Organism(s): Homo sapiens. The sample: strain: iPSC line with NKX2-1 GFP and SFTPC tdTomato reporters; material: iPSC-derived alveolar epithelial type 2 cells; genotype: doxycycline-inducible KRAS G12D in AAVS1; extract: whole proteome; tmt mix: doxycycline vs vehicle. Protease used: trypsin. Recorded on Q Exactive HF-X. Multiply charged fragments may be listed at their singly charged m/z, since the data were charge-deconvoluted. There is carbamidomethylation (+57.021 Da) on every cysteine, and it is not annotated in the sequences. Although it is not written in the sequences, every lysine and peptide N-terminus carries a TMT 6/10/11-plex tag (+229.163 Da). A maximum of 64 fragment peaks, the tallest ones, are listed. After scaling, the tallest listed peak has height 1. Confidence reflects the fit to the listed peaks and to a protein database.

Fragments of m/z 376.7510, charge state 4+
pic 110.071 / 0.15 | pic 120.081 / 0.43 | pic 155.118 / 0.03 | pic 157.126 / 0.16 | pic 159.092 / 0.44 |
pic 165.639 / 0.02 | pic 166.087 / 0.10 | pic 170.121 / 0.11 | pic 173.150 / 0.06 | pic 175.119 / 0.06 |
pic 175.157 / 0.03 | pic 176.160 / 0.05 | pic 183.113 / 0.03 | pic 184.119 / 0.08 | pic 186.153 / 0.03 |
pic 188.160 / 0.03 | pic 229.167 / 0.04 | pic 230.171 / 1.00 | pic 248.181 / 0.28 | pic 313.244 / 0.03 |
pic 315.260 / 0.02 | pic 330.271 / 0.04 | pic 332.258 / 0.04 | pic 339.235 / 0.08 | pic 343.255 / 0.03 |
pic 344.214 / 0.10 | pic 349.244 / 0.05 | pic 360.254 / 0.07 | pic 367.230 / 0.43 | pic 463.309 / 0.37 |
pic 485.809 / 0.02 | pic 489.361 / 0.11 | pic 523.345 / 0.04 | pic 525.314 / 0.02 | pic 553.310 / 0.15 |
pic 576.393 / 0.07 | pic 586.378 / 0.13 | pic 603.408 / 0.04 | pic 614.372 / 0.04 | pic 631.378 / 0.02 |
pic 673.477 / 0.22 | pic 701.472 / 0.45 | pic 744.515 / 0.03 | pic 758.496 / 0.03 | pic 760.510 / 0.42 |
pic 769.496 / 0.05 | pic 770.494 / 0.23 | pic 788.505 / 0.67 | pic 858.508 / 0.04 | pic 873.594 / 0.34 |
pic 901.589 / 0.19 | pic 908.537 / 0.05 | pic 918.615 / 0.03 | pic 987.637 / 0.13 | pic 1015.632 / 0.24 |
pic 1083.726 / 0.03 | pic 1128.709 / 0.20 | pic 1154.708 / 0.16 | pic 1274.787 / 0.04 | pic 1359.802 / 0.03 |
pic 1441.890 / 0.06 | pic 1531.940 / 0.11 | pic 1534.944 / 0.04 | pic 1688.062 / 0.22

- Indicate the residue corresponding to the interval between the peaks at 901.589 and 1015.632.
  The two peaks differ by 114.043; this matches asparagine (N), residue mass 114.043.

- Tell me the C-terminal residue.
  K, that is, lysine.

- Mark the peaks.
  489.361: y2
603.408: y3
344.214: b1
701.472: b2
788.505: b3
901.589: b4
1015.632: b5
1128.709: b6
586.378: y3-NH3
770.494: b3-H2O
673.477: a2
760.510: a3
873.594: a4
987.637: a5
230.171: tag ion

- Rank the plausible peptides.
    NKSLNLK, 0.99